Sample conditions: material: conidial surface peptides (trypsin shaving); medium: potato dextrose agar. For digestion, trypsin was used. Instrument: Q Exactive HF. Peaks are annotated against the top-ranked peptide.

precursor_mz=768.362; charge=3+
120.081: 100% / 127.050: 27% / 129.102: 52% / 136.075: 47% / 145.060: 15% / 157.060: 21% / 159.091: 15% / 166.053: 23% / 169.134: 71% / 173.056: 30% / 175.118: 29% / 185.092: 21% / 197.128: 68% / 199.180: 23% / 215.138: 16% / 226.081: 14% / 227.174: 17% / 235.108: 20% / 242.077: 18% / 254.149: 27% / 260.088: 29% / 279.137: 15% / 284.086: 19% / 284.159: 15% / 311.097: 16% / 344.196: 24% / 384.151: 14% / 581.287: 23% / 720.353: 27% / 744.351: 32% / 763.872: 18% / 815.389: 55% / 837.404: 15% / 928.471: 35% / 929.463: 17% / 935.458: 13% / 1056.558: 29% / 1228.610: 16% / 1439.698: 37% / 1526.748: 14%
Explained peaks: F immonium 120.081, Y immonium 136.075, a2 145.060, internal PV-CO 169.134, b2 173.056, y1 175.118, internal SP 185.092, internal PV 197.128, internal FS 235.108, b3-H2O 242.077, b3 260.088, internal SPV 284.159, internal PVF 344.196, internal PNGD 384.151, y4 581.287, y12 2+ 720.353, y5 744.351, y13 2+ 763.872, y6 815.389, y14 2+ 837.404, y7 928.471, y16 2+ 935.458, y8 1056.558, y10 1228.610, y12 1439.698, y13 1526.748
Candidates:
- GDSSSPVFSPNGDKLAYFQMR (99%)
Modified residues: none
Monoisotopic mass: 2302.0688 Da
Bond coverage: 13 of 20
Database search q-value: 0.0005
Neutral mass: 2302.064 Da
Residues whose order the peaks leave open: G1-D2, P6-V7, P10-N11, G12-D13, F18-M20